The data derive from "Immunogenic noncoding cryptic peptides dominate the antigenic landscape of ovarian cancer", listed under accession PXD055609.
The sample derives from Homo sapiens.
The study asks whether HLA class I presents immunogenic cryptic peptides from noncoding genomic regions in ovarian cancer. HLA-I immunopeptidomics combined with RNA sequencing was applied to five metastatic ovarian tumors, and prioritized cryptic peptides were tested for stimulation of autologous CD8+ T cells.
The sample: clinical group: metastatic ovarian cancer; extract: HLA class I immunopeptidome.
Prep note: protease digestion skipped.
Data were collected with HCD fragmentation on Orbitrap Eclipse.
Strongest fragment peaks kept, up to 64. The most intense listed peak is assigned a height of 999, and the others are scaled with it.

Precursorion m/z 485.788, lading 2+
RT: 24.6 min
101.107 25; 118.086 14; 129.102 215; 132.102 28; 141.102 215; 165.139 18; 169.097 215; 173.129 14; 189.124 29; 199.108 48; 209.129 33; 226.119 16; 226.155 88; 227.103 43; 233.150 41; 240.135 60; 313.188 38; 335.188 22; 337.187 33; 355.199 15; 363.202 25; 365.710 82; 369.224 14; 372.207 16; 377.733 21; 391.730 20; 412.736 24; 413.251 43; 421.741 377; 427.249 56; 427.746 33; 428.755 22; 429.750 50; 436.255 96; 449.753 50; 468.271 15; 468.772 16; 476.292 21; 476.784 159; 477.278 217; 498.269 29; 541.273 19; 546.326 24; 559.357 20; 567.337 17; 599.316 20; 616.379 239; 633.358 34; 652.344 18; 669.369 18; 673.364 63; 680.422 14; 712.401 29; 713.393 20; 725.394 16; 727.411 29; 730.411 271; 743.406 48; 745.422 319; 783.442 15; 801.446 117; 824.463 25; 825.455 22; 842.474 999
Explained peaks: 101.107 is a1, 118.086 is y1, 189.124 is y2, 199.108 is int. PE-CO, 209.129 is b2-NH3, 226.155 is b2, 227.103 is int. PE, 335.188 is b6²⁺, 337.187 is b3-H2O, 355.199 is b3, 391.730 is b7²⁺, 412.736 is y8-H2O²⁺, 421.741 is y8²⁺, 427.249 is b8²⁺, 476.784 is parent-H2O²⁺, 477.278 is parent-NH3²⁺, 541.273 is int. PEGTR, 559.357 is y5, 616.379 is y6, 652.344 is b6-NH3, 669.369 is b6, 727.411 is y7-H2O, 745.422 is y7, 824.463 is y8-H2O, 825.455 is y8-NH3, 842.474 is y8
Match: KPEGTRIAV (confident, 99%)
Share of listed intensity explained: 58% | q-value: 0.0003 | Protein match: Collagen alpha-3(VI) chain (COL6A3, P12111) | Residues: 869-877 | Taxon: Homo sapiens | Measured neutral mass: 969.561 Da
Likely co-fragmented peptide: APAPSKGQTL, charge 2, m/z 485.27; its peaks: 132.102 is y1, 169.097 is b2, 233.150 is y2, 240.135 is b3, 546.326 is y5, 633.358 is y6, 730.411 is y7, 801.446 is y8